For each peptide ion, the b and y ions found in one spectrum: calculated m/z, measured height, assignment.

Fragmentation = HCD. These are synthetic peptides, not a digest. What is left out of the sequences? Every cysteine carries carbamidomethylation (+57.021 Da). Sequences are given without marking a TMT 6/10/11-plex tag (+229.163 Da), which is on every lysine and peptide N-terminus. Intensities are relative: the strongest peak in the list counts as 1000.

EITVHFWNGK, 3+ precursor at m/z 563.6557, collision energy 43
573.345 (1000) "b3"
672.413 (940) "b4"
547.340 (530) "y3"
433.297 (390) "y2"
472.297 (290) "b2"
733.419 (280) "y4"
359.213 (250) "b1"
405.240 (190) "b5++"
376.276 (140) "y1"
880.488 (110) "y5"
809.472 (70) "b5"
478.774 (20) "b6++"
1017.547 (10) "y6"

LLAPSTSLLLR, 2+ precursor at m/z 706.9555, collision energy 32
886.536 (1000) "y8"
527.375 (930) "b3"
343.254 (890) "b1"
1070.657 (770) "y10"
456.338 (730) "b2"
957.573 (620) "y9"
175.119 (470) "y1"
1012.624 (200) "b8"
1125.708 (200) "b9"
899.540 (160) "b7"
1238.792 (160) "b10"
789.483 (50) "y7"
812.508 (50) "b6"
288.203 (40) "y2"
711.460 (40) "b5"
601.403 (30) "y5"
702.451 (30) "y6"
401.287 (20) "y3"
443.771 (20) "y8++"
514.371 (20) "y4"
624.428 (10) "b4"

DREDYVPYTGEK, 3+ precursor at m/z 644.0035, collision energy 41
373.188 (1000) "b4++"
663.387 (260) "y4"
454.719 (210) "b5++"
562.340 (210) "y3"
745.368 (190) "b4"
923.504 (180) "y6"
376.276 (150) "y1"
908.431 (130) "b5"
826.451 (120) "y5"
552.780 (110) "b7++"
504.253 (100) "b6++"
1007.500 (70) "b6"
505.318 (60) "y2"
345.197 (40) "b1"
251.153 (30) "b2++"
315.674 (30) "b3++"
634.311 (20) "b8++"
501.298 (10) "b2"
1267.616 (10) "b8"

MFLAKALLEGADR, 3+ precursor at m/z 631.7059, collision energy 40
175.119 (1000) "y1"
560.851 (570) "b6++"
617.393 (500) "b7++"
418.204 (460) "y4"
525.333 (410) "b5++"
361.211 (360) "b1"
766.954 (360) "y12++"
508.279 (330) "b2"
621.363 (250) "b3"
859.999 (240) "b12++"
693.419 (210) "y11++"
673.935 (200) "b8++"
844.452 (200) "y8"
692.400 (180) "b4"
738.457 (180) "b9++"
660.331 (170) "y6"
636.877 (150) "y10++"
547.247 (130) "y5"
773.415 (130) "y7"
1272.747 (70) "y10"
601.359 (50) "y9++"
1201.710 (50) "y9"
802.486 (40) "b11++"
290.146 (30) "y2"
1049.658 (20) "b5"
1120.695 (20) "b6"

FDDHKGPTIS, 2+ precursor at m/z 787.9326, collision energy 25
735.411 (1000) "b9++"
607.292 (760) "b3"
968.573 (510) "y7"
551.308 (320) "b5++"
492.266 (250) "b2"
579.819 (180) "b6++"
678.869 (180) "b8++"
1083.600 (130) "y8"
831.514 (90) "y6"
377.239 (70) "b1"
744.351 (50) "b4"
417.234 (30) "y4"
474.256 (30) "y5"
599.817 (20) "y9++"
628.345 (20) "b7++"
484.790 (10) "y7++"
542.303 (10) "y8++"

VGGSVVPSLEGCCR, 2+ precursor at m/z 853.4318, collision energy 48
530.314 (1000) "b4"
329.239 (500) "b1"
629.382 (450) "b5"
175.119 (370) "y1"
443.282 (350) "b3"
552.202 (300) "y4"
386.260 (210) "b2"
728.450 (160) "b6"
335.150 (140) "y2"
978.413 (60) "y8"
495.180 (40) "y3"
681.244 (40) "y5"
794.328 (20) "y6"
881.360 (20) "y7"
912.535 (10) "b8"
1176.550 (10) "y10"

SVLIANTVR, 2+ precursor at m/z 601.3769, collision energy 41
529.355 (1000) "b3"
175.119 (800) "y1"
642.439 (690) "b4"
416.271 (500) "b2"
713.476 (430) "b5"
317.202 (410) "b1"
827.519 (250) "b6"
786.483 (200) "y7"
560.315 (140) "y5"
885.552 (140) "y8"
673.399 (130) "y6"
274.187 (120) "y2"
375.235 (100) "y3"
928.567 (90) "b7"
489.278 (50) "y4"

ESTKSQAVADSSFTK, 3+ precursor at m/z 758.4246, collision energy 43
560.324 (1000) "b6++"
376.276 (830) "y1"
595.843 (630) "b7++"
359.213 (600) "b1"
477.323 (600) "y2"
798.456 (380) "y5"
738.409 (330) "b10++"
446.245 (260) "b2"
624.392 (260) "y3"
496.295 (250) "b5++"
645.377 (250) "b8++"
984.520 (220) "y7"
711.424 (170) "y4"
452.779 (150) "b4++"
547.292 (150) "b3"
913.483 (130) "y6"
680.895 (100) "b9++"
1083.588 (70) "y8"
781.925 (60) "b11++"
904.550 (60) "b4"
1119.641 (60) "b6"
1154.625 (50) "y9"
991.582 (40) "b5"
1190.678 (40) "b7"
825.441 (30) "b12++"
1475.811 (30) "b10"
1360.784 (20) "b9"
1369.716 (20) "y11"

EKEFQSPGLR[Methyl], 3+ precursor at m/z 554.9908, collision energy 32
189.135 (1000) "y1"
681.377 (820) "b8++"
560.824 (740) "b5++"
604.340 (740) "b6++"
423.260 (610) "b3++"
737.919 (530) "b9++"
496.794 (390) "b4++"
543.325 (330) "y5"
652.880 (310) "y9++"
456.293 (280) "y4"
818.452 (180) "y7"
358.739 (160) "b2++"
359.213 (140) "b1"
671.383 (140) "y6"
947.495 (50) "y8"
1207.672 (30) "b6"
228.650 (20) "y4++"
302.219 (20) "y2"

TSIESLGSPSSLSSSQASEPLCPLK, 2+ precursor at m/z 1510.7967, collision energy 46
660.377 (1000) "b4"
418.250 (820) "b2"
747.409 (760) "b5"
586.413 (680) "y3"
376.276 (580) "y1"
531.334 (420) "b3"
917.514 (390) "b7"
331.218 (340) "b1"
746.443 (310) "y4"
860.493 (300) "b6"
1004.546 (280) "b8"
956.580 (170) "y6"
489.360 (120) "y2"
859.527 (70) "y5"
1188.631 (50) "b10"
1275.663 (40) "b11"

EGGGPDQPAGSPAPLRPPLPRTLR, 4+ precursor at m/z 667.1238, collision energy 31
898.536 (1000) "y17++"
599.360 (930) "y17+++"
870.415 (830) "b7"
814.491 (640) "y15++"
530.277 (600) "b4"
742.465 (600) "y13++"
742.357 (430) "b6"
850.010 (320) "y16++"
495.312 (210) "y13+++"
785.981 (140) "y14++"
473.256 (120) "b3"
524.323 (60) "y14+++"
642.046 (60) "y18+++"
359.213 (40) "b1"
543.330 (40) "y15+++"
1182.559 (40) "b11"
175.119 (30) "y1"
416.234 (30) "b2"
693.938 (30) "y12++"
769.761 (20) "y23+++"
831.125 (20) "b23+++"
949.594 (20) "y8"
962.566 (20) "y18++"
1020.079 (20) "y19++"
439.282 (10) "y11+++"
475.301 (10) "y8++"
712.739 (10) "y20+++"
1038.505 (10) "b9"
1095.527 (10) "b10"

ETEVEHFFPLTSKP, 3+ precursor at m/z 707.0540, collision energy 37
477.740 (1000) "b6++"
817.414 (590) "b5"
871.545 (330) "y6"
551.274 (220) "b7++"
661.408 (170) "y4"
688.371 (130) "b4"
589.303 (110) "b3"
560.361 (100) "y3"
774.492 (80) "y5"
954.473 (80) "b6"
473.328 (60) "y2"
624.809 (60) "b8++"
1018.613 (60) "y7"
359.213 (20) "b1"
436.276 (20) "y6++"
1101.541 (20) "b7"
460.260 (10) "b2"
509.810 (10) "y7++"